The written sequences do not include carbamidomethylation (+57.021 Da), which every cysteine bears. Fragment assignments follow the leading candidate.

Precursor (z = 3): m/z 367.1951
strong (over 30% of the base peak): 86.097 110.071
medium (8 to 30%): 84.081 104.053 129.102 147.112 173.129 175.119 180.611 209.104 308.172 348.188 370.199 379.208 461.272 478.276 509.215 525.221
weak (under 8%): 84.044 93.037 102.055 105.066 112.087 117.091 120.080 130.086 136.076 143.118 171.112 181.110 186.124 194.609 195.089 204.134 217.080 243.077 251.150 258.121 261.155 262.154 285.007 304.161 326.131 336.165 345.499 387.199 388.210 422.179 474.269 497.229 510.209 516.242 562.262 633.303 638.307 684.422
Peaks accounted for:
86.097 → immonium L/I
110.071 → immonium H
112.087 → immonium R-NH3
143.118 → int(VA-CO)
171.112 → int(VA)
175.119 → y1
181.110 → a2
209.104 → b2
262.154 → y2
308.172 → b3
379.208 → b4
422.179 → y3
478.276 → b5
509.215 → y4
ID: AHVAVLSCSR
Conf.: probable
Next best: none
Calculated monoisotopic mass: 1098.5604 Da | Explained intensity: 47% | Backbone bonds with an ion: 8 of 9 | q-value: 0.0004 | Neutral mass: 1098.563 Da

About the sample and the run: The origin of the sample is Caenorhabditis elegans. The sample: material: whole animals, neuronal proteins labelled by TurboID; genotype: pkc-1(nj3) loss of function; pan-neuronal TurboID; time: young adult; extract: streptavidin-enriched proteins, total peptides. Protein digestion was performed with trypsin. Mass spectrometer Q Exactive HF, fragmentation HCD.